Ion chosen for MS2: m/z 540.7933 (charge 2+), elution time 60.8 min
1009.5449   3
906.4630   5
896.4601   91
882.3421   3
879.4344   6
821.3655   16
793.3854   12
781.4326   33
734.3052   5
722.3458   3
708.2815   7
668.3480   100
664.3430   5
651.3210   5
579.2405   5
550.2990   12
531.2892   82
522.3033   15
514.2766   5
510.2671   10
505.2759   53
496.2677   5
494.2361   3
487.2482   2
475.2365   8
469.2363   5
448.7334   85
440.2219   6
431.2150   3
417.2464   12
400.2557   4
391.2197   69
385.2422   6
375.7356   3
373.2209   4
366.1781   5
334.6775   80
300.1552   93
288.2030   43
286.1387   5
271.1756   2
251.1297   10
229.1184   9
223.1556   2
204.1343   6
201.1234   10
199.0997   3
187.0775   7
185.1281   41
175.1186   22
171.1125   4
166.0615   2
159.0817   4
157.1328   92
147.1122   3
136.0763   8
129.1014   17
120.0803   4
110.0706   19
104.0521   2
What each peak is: y1 (175.1186) | y2 (288.2030) | y3 (417.2464) | y4 (531.2892) | y5 (668.3480) | y5 2+ (334.6775) | y6 (781.4326) | y6 2+ (391.2197) | y7 (896.4601) | y7 2+ (448.7334) | y8 (1009.5449) | y8 2+ (505.2759) | b2 (185.1281) | b3 (300.1552) | b5 (550.2990) | b6 (664.3430) | b7 (793.3854) | b8 (906.4630) | y2-NH3 (271.1756) | y5-NH3 (651.3210) | y7-NH3 (879.4344) | y7-NH3 2+ (440.2219) | y8-H2O 2+ (496.2677) | a2 (157.1328) | a5 (522.3033) | internal LD-CO (201.1234) | internal LD (229.1184) | internal DLH (366.1781) | internal LHNE (494.2361) | imm. H (110.0706)
Ranked matches:
#1 ALDLHNELR - firm, 99%
Share of listed intensity explained: 86%; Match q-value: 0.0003; Measured neutral mass: 1079.572 Da; Stretches of unproven order: none

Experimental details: Sample organism: Heligmosomoides polygyrus bakeri. Recorded for this sample: material: excretory-secretory products; time: L4 stage (6 days post infection). Protease for the digest: trypsin. MS instrument: LTQ Orbitrap Elite.